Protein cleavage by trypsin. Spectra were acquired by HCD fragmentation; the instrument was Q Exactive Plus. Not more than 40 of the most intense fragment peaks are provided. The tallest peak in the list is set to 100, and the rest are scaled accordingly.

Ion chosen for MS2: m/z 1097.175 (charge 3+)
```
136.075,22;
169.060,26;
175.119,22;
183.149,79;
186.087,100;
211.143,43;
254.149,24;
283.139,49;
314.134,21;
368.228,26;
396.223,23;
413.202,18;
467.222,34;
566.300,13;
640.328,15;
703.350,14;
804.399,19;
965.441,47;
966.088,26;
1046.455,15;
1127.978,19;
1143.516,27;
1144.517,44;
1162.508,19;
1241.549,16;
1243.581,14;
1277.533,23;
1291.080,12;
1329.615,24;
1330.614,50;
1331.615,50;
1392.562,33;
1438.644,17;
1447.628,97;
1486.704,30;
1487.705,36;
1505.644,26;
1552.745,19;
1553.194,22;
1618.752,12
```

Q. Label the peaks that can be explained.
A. 136.08 = imm Y; 169.06 = b2-NH3; 175.12 = y1; 183.15 = internal PL-CO; 186.09 = b2; 211.14 = internal PL; 283.14 = b3; 314.13 = internal PTD; 368.23 = a4; 396.22 = b4; 413.20 = internal PTDV; 467.22 = y3; 640.33 = internal PTDVNL; 703.35 = y5; 804.40 = y6; 1046.46 = y17++; 1127.98 = y18++; 1162.51 = y9; 1241.55 = y20++; 1277.53 = y10; 1291.08 = y21++; 1392.56 = y11; 1438.64 = y24-H2O++; 1505.64 = y12

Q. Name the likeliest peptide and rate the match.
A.
1) GQPLPTDVNLYSQEEIIDDNEDTHVYER | 99%

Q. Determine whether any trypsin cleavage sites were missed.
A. Missed cleavages: none.

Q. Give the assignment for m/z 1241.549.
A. m/z 1241.549 corresponds to y20++, i.e. the last 20 residues (NLYSQEEIIDDNEDTHVYER), charge 2+.

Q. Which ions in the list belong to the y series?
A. y1, y3, y5, y6, y9, y10, y11, y12, y17, y18, y20 and y21.

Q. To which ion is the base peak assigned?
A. m/z 186.087: b2, the first 2 residues (GQ), charge 1+.